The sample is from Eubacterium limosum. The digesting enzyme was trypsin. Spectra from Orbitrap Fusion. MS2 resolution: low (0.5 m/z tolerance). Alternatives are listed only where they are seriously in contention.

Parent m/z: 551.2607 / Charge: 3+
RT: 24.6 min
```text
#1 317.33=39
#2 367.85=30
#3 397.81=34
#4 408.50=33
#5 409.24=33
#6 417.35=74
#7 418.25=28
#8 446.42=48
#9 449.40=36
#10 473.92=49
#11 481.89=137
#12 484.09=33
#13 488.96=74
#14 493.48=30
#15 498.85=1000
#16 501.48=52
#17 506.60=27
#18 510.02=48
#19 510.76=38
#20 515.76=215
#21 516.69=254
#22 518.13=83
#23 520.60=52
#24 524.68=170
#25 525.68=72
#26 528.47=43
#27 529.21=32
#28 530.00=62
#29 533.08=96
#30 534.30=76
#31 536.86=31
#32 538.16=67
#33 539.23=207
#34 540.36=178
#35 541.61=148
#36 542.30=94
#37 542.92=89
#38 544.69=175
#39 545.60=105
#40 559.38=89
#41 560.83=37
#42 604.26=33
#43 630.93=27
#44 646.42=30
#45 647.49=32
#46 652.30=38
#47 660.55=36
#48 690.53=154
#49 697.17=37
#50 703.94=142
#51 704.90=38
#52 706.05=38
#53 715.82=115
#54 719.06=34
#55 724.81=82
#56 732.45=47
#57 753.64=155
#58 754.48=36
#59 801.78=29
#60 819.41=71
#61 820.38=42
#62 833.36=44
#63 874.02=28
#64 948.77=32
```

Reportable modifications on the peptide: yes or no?
Yes, it bears oxidation on M2.

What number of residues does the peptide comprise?
It has 14 residues.

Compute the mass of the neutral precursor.
1650.760 Da, i.e. (m/z − 1.00728) × 3.

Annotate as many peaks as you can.
317.33 = y3 +AVK | 559.38 = y5 +LE | 690.53 = y6 +M | 819.41 = y7 +E | 724.81 = y12(2+) | 833.36 = b7 | 481.89 = b8(2+) +E | 703.94 = b12(2+) | 753.64 = b13(2+) +V | 542.30 = y5-17 | 820.38 = y7 M+1

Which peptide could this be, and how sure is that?
GM[Oxidation]QDKQEEMLEAVK (prob. 0.90) or GMQDKQEEM[Oxidation]LEAVK (prob. 0.05)
The peaks do not settle the modification site.

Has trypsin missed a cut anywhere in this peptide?
Cleavage did not occur after K5; the total is 1.

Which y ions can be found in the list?
y3, y5, y6, y7 and y12.

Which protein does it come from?
Carbon monoxide dehydrogenase (acsE, A0A0U3EME7), residues 172 to 185.

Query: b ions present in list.
b7, b8, b12 and b13.